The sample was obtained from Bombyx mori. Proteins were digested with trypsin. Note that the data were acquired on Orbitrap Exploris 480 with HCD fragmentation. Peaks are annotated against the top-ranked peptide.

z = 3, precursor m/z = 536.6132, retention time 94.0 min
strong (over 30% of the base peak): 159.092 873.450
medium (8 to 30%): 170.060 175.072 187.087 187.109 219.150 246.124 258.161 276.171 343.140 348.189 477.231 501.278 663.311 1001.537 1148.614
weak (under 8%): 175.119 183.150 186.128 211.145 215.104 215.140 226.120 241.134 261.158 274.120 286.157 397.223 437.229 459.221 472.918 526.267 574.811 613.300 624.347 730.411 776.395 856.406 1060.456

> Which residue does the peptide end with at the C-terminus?
That is lysine (K).

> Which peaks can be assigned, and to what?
[(159.092, "imm. W"), (175.072, "b2+"), (183.150, "internal-PL-CO"), (211.145, "internal-PL"), (246.124, "internal-SW-CO"), (258.161, "internal-WV-CO"), (261.158, "y2+"), (274.120, "internal-SW"), (276.171, "internal-FK"), (286.157, "internal-WV"), (343.140, "b3-H2O+"), (348.189, "y3+"), (397.223, "internal-PLW"), (437.229, "y7++"), (459.221, "y4-H2O+"), (477.231, "y4+"), (501.278, "y8++"), (526.267, "internal-PLWE"), (574.811, "y9++"), (613.300, "internal-PLWES"), (624.347, "y10++"), (663.311, "y5+"), (776.395, "y6+"), (873.450, "y7+"), (1001.537, "y8+"), (1148.614, "y9+")]

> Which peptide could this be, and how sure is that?
SSWVFKPLWESNK
Confidence in the match: secure, 99%

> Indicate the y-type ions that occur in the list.
y2, y3, y4, y5, y6, y7, y8, y9 and y10.